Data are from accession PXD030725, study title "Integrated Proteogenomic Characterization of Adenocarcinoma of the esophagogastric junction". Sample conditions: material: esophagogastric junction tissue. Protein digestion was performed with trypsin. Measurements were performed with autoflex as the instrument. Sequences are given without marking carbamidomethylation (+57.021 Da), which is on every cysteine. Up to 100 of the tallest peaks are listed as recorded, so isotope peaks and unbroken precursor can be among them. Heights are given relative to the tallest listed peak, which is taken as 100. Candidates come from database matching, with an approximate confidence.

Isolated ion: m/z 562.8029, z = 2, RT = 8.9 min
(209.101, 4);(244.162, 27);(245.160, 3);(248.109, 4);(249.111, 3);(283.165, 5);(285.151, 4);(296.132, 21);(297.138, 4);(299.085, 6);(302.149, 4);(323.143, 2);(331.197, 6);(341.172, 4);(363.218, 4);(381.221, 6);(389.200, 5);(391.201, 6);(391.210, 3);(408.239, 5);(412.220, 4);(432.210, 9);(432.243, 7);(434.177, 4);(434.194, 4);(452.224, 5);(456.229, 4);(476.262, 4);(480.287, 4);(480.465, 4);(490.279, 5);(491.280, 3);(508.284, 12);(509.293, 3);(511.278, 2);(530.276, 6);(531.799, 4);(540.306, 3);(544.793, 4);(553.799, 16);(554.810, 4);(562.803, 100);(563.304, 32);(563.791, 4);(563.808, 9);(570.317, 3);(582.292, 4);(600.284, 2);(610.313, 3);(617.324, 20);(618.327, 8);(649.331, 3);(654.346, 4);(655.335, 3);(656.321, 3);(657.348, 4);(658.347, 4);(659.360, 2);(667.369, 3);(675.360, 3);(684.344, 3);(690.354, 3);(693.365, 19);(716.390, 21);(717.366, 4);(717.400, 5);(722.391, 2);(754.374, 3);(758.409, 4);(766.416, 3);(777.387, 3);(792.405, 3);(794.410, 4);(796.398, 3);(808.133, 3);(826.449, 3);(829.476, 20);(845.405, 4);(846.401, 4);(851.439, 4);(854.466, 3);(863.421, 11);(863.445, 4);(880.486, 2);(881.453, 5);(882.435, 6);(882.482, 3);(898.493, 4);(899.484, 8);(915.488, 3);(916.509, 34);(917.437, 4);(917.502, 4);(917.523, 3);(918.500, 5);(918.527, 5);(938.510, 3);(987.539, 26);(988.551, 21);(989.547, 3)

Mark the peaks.
parent^2+	562.803
y9	916.509
parent^2+ M+1	563.304
y2	244.162
y10	987.539
y10 M+1	988.551
b3	296.132
y7	716.390
y6	617.324
y8	829.476
b7	693.365
parent-H2O^2+	553.799
b5	508.284
parent^2+ M+2	563.808
y9-NH3	899.484
y6 M+1	618.327
y4	432.243
y3	331.197
b9	881.453
b5-H2O	490.279
b8-NH3^2+	389.200
a5	480.287
y9-H2O	898.493
b3 M+1	297.138
b2	209.101
b9-H2O	863.445
b8	794.410
a8	766.416
b5-H2O M+1	491.280
b8-NH3	777.387
y10 M+2	989.547
b4-H2O	391.210
b7-H2O	675.360
y6-NH3	600.284

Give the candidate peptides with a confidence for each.
HASLVGQTSPK
Posterior probability: 0.99
Alternatives: none found

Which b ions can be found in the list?
b2, b3, b5, b7, b8 and b9.

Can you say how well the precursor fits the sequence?
Referenced to the computed m/z of 562.8066, the error is -6.5 ppm.

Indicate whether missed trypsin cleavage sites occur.
Missed sites: 0.